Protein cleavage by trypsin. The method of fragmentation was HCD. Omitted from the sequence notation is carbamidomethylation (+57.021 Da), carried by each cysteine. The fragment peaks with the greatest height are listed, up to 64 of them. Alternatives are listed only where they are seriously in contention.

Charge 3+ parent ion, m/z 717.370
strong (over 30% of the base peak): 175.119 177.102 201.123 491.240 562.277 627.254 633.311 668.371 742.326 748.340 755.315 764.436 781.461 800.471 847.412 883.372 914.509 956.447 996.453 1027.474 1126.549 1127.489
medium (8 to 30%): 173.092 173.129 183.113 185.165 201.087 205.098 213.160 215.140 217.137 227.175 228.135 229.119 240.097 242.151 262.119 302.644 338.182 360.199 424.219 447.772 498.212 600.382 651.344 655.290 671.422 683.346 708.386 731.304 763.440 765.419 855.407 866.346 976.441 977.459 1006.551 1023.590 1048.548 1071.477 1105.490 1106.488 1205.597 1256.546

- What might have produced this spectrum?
  QQLALNLLEMIQQECYR
Confidence: high, 90%

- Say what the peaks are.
  175.119  y_1
338.182  y_2
498.212  y_3
627.254  y_4
755.315  y_5
883.372  y_6
996.453  y_7
1127.489  y_8
1256.546  y_9
668.371  b_6
781.461  b_7
1023.590  b_9
866.346  y_6-NH3
240.097  b_2-NH3
424.219  b_4-NH3
651.344  b_6-NH3
763.440  b_7-H2O
764.436  b_7-NH3
1006.551  b_9-NH3